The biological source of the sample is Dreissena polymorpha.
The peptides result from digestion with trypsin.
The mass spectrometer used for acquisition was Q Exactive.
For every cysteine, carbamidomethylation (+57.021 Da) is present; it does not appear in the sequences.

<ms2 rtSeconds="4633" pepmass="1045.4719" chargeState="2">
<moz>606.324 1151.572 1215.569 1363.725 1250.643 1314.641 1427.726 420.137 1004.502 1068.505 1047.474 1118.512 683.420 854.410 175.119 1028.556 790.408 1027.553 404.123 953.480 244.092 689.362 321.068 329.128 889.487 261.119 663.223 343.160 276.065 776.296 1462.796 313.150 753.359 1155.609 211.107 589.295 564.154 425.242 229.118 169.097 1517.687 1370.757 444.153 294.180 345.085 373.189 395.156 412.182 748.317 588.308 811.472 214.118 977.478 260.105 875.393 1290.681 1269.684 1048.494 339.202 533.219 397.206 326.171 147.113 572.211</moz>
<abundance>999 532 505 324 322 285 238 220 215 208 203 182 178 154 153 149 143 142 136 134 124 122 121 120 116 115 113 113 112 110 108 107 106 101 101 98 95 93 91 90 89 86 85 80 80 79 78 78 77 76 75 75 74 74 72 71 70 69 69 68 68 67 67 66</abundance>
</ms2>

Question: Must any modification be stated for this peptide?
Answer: Yes. Modification list: oxidation on M13.

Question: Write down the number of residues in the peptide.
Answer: Residue count: 18.

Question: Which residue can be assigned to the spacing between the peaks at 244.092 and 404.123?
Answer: They sit 160.031 apart, and that matches cysteine (C) with carbamidomethylation (residue mass 160.031).

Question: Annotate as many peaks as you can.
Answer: y1 +K 147.113 | y2 +F 294.180 | y5 +PNT 606.324 | y6 +M(ox) 753.359 | y7 +T 854.410 | y8 +V 953.480 | y9 +D 1068.505 | y10 +F 1215.569 | y11 +V 1314.641 | y12 +L 1427.726 | b3 +GAD 244.092 | b4 +C 404.123 | b5 +C 564.154 | b6 +V 663.223 | y5-H2O 588.308 | y5-NH3 589.295 | y6-CH4SO 689.362 | y7-CH4SO 790.408 | y9-CH4SO 1004.502 | y10-CH4SO 1151.572 | y11-CH4SO 1250.643 | y12-CH4SO 1363.725 | y13-CH4SO 1462.796 | int. PNT 313.150 | int. CVL 373.189 | int. CCV 420.137 | int. CCVL 533.219

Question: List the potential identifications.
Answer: GADCCVLVFDVTM(ox)PNTFK (confident)

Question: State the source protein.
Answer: Ras-related protein Rab-7a (DPMN_118695, A0A9D4GKL0), residues 80 to 97.

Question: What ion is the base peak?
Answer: The identity of the m/z 606.324 peak is y5: the last 5 residues (PNTFK), charge 1+.